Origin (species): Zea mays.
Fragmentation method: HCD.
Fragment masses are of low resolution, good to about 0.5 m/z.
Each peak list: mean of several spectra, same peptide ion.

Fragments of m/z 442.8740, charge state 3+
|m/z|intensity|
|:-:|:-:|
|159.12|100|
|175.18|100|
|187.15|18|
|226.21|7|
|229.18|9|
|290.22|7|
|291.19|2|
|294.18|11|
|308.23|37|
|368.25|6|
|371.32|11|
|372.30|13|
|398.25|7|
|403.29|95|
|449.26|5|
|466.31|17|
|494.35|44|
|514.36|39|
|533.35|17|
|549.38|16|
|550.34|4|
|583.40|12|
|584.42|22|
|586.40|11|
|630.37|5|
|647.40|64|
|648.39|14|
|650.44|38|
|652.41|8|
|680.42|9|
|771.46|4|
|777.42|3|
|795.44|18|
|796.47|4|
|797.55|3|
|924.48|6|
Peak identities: 159.12 (imm. W) | 175.18 (y1) | 290.22 (b3-H2O) | 308.23 (b3) | 398.25 (b7++) | 403.29 (y3) | 466.31 (a5) | 494.35 (b5) | 514.36 (y4-H2O) | 630.37 (y5-NH3) | 647.40 (y5) | 648.39 (y5 M+1) | 652.41 (a6) | 680.42 (b6) | 777.42 (b7-H2O) | 795.44 (b7) | 796.47 (b7 M+1) | 924.48 (b8)
ID: VHAGEWDEVER
Probability correct: 99%
Mods: none
Monoisotopic mass: 1325.6000 Da
Matched intensity: 73%
Backbone bonds with an ion: 6 of 10